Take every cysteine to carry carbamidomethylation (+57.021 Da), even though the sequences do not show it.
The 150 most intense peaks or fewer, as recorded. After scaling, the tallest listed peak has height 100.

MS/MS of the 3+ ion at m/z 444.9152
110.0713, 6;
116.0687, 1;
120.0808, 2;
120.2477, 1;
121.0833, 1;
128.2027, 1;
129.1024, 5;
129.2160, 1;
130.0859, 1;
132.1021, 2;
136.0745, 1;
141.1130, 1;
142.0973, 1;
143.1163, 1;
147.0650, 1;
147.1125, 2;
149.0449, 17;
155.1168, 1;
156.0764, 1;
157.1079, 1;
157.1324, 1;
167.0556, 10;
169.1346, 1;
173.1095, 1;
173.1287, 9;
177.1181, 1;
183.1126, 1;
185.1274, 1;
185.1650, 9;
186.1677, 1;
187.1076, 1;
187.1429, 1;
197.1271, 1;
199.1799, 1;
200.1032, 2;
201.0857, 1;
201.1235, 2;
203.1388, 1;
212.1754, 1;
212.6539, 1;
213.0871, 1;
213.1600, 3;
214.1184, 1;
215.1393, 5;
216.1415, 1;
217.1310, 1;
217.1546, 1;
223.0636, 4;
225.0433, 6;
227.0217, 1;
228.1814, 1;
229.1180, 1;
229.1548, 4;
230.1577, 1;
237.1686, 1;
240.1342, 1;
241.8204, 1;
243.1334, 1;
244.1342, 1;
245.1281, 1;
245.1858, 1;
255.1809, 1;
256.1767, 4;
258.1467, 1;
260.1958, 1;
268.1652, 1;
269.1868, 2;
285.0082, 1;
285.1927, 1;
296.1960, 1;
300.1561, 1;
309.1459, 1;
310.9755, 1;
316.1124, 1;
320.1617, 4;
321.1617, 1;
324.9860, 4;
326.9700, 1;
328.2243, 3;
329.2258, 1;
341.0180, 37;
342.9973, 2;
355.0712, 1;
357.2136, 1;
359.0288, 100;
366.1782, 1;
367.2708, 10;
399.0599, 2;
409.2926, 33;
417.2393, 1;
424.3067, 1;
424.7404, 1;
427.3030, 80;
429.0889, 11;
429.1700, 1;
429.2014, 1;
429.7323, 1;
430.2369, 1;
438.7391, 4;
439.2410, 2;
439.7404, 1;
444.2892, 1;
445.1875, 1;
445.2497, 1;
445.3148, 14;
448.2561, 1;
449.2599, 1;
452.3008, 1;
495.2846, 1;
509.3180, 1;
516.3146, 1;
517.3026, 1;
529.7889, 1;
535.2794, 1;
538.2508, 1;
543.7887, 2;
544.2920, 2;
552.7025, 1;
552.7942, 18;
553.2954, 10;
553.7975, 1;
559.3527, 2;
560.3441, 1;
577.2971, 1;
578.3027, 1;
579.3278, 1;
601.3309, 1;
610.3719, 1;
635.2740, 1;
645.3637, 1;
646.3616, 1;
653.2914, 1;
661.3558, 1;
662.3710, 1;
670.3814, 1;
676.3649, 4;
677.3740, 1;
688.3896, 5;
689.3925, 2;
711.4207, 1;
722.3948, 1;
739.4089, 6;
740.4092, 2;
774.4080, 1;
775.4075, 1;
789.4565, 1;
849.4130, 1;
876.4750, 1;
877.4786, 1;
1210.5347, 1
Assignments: 132.10 [y1], 229.15 [y2], 256.18 [b2], 177.12 [b3 2+], 452.30 [b4], 509.32 [b5], 610.37 [b6], 739.41 [b7], 876.48 [b8], 438.74 [b8 2+], 495.28 [b9 2+], 552.79 [b10 2+], 120.08 [b2-NH3 2+], 429.73 [b8-H2O 2+], 543.79 [b10-H2O 2+], 228.18 [a2], 424.31 [a4], 711.42 [a7], 110.07 [Imm-H], 230.16 [y2 13C], 430.24 [b8-H2O 2+ 13C], 439.24 [b8 2+ 13C], 439.74 [b8 2+ 13C2], 544.29 [b10-H2O 2+ 13C], 553.30 [b10 2+ 13C], 553.80 [b10 2+ 13C2], 740.41 [b7 13C], 877.48 [b8 13C]
First choice: RVPVGTEHLDPL 65%
Precursor neutral mass: 1331.724 Da

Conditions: Derived from Danio rerio. Experimental condition: material: gut; genotype: wild type. Enzymatic digestion was performed using trypsin. Instrument and fragmentation method: Orbitrap Exploris 480, HCD.